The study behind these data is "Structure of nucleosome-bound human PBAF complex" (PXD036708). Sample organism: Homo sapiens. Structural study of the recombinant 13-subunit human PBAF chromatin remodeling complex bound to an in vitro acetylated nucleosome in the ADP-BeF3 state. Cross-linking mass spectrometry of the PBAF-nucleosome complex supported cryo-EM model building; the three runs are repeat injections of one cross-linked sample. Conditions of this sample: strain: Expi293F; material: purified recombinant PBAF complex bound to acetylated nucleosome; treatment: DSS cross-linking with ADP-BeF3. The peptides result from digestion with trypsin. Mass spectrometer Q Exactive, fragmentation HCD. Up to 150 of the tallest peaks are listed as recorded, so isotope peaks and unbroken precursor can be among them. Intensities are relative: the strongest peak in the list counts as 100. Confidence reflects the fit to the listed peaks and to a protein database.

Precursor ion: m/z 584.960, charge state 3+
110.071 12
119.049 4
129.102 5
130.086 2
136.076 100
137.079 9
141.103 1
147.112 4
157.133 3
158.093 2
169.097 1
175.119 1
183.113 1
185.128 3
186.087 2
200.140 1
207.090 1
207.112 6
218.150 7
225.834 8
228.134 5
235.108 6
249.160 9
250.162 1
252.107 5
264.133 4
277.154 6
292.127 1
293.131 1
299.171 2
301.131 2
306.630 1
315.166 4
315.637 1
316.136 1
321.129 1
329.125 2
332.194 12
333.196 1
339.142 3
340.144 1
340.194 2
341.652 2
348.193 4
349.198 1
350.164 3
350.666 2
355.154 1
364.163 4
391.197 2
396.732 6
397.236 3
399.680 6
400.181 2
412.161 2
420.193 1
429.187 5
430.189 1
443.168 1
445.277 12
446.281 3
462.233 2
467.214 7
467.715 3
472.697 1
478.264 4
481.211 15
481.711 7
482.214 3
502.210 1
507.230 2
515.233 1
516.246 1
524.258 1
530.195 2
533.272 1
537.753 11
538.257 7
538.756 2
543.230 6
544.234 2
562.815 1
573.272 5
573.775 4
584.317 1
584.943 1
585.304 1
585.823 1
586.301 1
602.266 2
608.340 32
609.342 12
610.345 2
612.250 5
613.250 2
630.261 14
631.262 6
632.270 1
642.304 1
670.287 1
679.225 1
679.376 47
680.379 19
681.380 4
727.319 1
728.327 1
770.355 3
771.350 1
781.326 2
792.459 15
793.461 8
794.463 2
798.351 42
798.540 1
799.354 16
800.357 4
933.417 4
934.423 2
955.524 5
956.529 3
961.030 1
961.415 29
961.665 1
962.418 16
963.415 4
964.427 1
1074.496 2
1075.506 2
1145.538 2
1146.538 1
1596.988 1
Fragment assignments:
147.112,y(1)
218.150,y(2)
332.194,y(3)
445.277,y(4)
608.340,y(5)
679.376,y(6)
340.194,y(6)(2+)
792.459,y(7)
396.732,y(7)(2+)
955.524,y(8)
478.264,y(8)(2+)
235.108,b(2)
429.187,b(3)
543.230,b(4)
630.261,b(5)
315.637,b(5)(2+)
727.319,b(6)
364.163,b(6)(2+)
798.351,b(7)
399.680,b(7)(2+)
961.415,b(8)
481.211,b(8)(2+)
1074.496,b(9)
537.753,b(9)(2+)
1145.538,b(10)
573.272,b(10)(2+)
129.102,y(1)-H2O
130.086,y(1)-NH3
200.140,y(2)-H2O
315.166,y(3)-NH3
612.250,b(5)-H2O
306.630,b(5)-H2O(2+)
355.154,b(6)-H2O(2+)
781.326,b(7)-NH3
472.697,b(8)-NH3(2+)
207.112,a(2)
515.233,a(4)
602.266,a(5)
770.355,a(7)
933.417,a(8)
141.103,int(PA-CO)
157.133,int(LA-CO)
158.093,int(NA-CO)
169.097,int(PA)
185.128,int(LA)
186.087,int(NA)
228.134,int(IN)
249.160,int(YL-CO)
277.154,int(YL)
299.171,int(INA)
348.193,int(AYL)
391.197,int(YIN)
462.233,int(AYIN)
110.071,imm. H
136.076,imm. Y
137.079,imm. Y+i
250.162,int(YL-CO)+i
316.136,b(5)(2+)+i
333.196,y(3)+i
349.198,int(AYL)+i
397.236,y(7)(2+)+i
400.181,b(7)(2+)+i
430.189,b(3)+i
446.281,y(4)+i
481.711,b(8)(2+)+i
482.214,b(8)(2+)+2i
538.257,b(9)(2+)+i
538.756,b(9)(2+)+2i
544.234,b(4)+i
573.775,b(10)(2+)+i
609.342,y(5)+i
610.345,y(5)+2i
613.250,b(5)-H2O+i
631.262,b(5)+i
632.270,b(5)+2i
680.379,y(6)+i
681.380,y(6)+2i
728.327,b(6)+i
793.461,y(7)+i
794.463,y(7)+2i
799.354,b(7)+i
800.357,b(7)+2i
934.423,a(8)+i
956.529,y(8)+i
962.418,b(8)+i
963.415,b(8)+2i
964.427,b(8)+3i
1075.506,b(9)+i
1146.538,b(10)+i
Plausible peptides:
- AYH[+57.0215]NSPAYLAYINAK - 65%
- [+57.0215]-AYHNSPAYLAYINAK - 5%
These differ only in where the modification sits.
Precursor neutral mass: 1751.858 Da